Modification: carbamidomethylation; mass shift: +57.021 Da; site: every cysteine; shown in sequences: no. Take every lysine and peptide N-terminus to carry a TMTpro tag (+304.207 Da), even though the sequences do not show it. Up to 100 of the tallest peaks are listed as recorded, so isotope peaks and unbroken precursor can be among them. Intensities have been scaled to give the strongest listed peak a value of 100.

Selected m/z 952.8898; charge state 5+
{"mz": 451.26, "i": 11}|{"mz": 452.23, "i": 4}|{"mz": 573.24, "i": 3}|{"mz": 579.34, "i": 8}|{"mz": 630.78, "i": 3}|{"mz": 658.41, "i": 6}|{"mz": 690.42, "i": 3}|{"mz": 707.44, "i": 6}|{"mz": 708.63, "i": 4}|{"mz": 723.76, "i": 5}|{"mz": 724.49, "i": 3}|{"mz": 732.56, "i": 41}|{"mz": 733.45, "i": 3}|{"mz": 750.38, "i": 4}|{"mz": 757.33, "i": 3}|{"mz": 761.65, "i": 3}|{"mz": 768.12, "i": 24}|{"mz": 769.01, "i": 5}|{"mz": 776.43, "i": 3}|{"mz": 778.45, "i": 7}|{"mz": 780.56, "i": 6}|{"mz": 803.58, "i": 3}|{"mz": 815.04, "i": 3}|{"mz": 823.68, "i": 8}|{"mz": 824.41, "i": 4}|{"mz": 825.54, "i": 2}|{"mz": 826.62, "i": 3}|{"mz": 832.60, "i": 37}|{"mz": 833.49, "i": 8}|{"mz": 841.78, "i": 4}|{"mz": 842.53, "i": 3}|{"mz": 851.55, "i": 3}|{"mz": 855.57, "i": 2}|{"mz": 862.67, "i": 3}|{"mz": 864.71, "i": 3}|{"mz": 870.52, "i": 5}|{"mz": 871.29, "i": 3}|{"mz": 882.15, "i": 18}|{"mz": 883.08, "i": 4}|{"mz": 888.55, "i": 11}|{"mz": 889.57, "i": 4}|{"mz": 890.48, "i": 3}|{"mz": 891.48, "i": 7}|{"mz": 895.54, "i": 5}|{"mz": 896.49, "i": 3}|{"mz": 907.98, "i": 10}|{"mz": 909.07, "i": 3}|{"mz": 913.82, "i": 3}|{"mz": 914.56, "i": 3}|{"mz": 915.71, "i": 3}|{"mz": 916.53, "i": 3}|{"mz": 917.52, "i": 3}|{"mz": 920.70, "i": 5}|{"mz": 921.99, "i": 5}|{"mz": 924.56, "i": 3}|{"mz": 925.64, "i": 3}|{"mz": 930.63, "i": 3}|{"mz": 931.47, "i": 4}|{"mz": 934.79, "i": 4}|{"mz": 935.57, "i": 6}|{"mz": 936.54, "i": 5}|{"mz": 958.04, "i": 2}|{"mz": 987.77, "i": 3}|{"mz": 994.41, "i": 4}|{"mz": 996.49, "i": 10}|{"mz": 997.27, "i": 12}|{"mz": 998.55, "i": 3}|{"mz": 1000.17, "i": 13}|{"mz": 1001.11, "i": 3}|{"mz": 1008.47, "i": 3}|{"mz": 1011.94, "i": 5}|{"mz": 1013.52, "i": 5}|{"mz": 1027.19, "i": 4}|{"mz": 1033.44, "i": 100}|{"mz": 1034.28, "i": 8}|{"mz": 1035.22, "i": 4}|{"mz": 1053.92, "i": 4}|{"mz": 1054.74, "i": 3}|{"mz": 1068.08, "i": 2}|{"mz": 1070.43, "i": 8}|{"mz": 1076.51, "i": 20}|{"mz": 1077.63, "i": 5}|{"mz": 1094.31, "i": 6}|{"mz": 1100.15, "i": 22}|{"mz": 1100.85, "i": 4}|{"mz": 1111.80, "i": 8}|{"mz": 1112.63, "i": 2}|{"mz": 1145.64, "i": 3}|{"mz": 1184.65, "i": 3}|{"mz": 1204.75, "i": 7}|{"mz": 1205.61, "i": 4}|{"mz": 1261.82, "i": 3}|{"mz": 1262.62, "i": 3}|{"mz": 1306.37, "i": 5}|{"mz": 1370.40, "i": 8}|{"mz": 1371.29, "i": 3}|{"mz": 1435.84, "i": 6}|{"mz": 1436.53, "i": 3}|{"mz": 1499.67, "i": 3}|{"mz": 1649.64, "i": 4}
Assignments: 451.26 [y1]; 579.34 [y2]; 707.44 [y3]; 778.45 [y4]; 891.48 [y5]; 732.56 [y11^2]; 768.12 [y12^2]; 832.60 [y13^2]; 882.15 [y14^2]; 1076.51 [y17^2]; 776.43 [b5]; 996.49 [b13^2]; 1111.80 [b15^2]; 1499.67 [b22^2]; 690.42 [y3-NH3]; 452.23 [y1 13C]
Ranking:
1) VDTGVILEEGELKDDGEDSEMQVEAPSDSSVIAQQK - 99%
Chemical formula: C183[13C]21H334N44[15N]6O76S
Matched intensity: 31%
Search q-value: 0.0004
Protein's organism: Homo sapiens
Residues whose order the peaks leave open: V1-V5, I6-K13, G16-S19, E20-Q22, P26-V31

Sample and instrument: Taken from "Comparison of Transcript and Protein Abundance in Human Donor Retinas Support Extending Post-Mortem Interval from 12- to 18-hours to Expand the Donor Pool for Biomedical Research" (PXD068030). Sample species: Homo sapiens. The sample: material: retina (macular punch inferior to fovea); mixed in multiplex: post-mortem interval 12 h and 18 h, 7 donors; fraction: high pH fraction 20% acetonitrile. Protein digestion was performed with trypsin. The fragmentation method was CID, and the measurements were made on Orbitrap Eclipse. Low-resolution MS/MS; allow 0.5 m/z on fragment masses.